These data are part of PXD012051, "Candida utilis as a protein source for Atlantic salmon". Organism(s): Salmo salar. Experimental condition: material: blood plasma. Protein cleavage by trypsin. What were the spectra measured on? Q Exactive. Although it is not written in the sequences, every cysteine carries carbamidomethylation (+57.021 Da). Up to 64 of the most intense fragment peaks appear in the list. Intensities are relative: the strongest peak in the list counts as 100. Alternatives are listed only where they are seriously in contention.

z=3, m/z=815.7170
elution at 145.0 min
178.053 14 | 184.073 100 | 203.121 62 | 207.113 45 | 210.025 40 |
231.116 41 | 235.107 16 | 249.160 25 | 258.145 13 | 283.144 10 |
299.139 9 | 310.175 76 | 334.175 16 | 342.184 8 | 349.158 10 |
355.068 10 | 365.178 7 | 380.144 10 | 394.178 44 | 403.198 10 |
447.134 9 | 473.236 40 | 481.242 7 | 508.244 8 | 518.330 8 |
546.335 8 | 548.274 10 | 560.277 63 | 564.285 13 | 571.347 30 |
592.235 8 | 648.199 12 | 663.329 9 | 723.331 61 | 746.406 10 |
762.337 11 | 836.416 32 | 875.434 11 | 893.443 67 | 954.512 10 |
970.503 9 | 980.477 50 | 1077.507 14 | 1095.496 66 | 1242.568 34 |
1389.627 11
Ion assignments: 310.175 [y2] | 893.443 [b8] | 1095.496 [y9] | 560.277 [y4] | 203.121 [a2] | 723.331 [y5] | 980.477 [y8] | 394.178 [b3] | 231.116 [b2] | 473.236 [y3] | 1242.568 [y10] | 836.416 [y6] | 334.175 [int(YLG)] | 564.285 [b5] | 258.145 [int(GLS)] | 1389.627 [y11] | 875.434 [b8-H2O] | 380.144 [int(SEY)]
First choice: MVYLGLSEYFFDSGLYSYYK (confidence 99%)
Elemental formula: C119H161N21O33S; Calculated monoisotopic mass: 2444.1286 Da; Matched intensity: 60%; Backbone bonds with an ion: 13 of 19; Species: Salmo salar; Order not fixed by the main ion series: M1-V2, L4-G5, L6-E8, S13-G14, Y19-K20